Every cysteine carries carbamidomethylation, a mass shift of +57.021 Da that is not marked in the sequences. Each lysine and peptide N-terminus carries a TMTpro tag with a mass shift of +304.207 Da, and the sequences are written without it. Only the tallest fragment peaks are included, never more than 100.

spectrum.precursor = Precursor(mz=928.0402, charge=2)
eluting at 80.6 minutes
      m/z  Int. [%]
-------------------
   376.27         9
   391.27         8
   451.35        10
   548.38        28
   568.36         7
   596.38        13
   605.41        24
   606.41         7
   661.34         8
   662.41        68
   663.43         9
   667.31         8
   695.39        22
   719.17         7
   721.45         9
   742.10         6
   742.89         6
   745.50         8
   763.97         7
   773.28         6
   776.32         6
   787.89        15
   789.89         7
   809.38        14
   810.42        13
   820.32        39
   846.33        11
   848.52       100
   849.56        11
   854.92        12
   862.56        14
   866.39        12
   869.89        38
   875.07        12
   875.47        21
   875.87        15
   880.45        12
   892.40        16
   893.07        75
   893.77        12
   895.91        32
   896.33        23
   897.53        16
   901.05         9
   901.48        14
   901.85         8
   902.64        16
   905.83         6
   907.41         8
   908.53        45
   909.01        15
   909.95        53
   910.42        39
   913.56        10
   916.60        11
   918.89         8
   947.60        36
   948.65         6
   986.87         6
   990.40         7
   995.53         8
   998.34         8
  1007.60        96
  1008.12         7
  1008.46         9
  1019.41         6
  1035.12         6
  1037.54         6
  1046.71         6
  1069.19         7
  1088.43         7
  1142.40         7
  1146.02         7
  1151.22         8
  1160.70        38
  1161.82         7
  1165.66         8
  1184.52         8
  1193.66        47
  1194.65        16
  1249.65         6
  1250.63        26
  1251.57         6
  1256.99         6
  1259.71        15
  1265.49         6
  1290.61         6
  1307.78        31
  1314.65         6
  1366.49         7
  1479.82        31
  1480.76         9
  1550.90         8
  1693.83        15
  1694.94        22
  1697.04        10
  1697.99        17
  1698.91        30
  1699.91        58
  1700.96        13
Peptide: AGYVNVVWGGPK, 0.99
Modified residues: only the fixed ones
Formula: C75[13C]14H137N17[15N]4O21
Calculated monoisotopic mass: 1854.0649 Da
Backbone bonds with an ion: 10 of 11
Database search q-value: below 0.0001
Measured neutral mass: 1854.066 Da
Stretches of unproven order: G2-Y3
Ions assigned:
848.52  y5
1007.60  b7
662.41  y4
1193.66  b8
908.53  b6
1160.70  y8
947.60  y6
1479.82  y11
1307.78  b10
548.38  y2
1250.63  b9
605.41  y3
695.39  b4
1194.65  b8 13C
1259.71  y9
809.38  b5
596.38  b3
849.56  y5 13C
451.35  y1
376.27  b1
1480.76  y11 13C
663.43  y4 13C
918.89  parent-H2O^2
1165.66  a8
1161.82  y8 13C
568.36  a3
606.41  y3 13C
948.65  y6 13C
1046.71  y7
1290.61  b10-NH3
1251.57  b9 13C

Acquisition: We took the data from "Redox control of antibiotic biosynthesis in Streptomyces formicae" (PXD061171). Derived from Streptomyces formicae. Sample conditions: material: whole-cell biomass; medium: SFM agar; time: 5 days growth. Protease for the digest: trypsin. Instrument: Orbitrap Eclipse (fragmentation by CID). The fragment scans are low resolution (about ±0.5 m/z).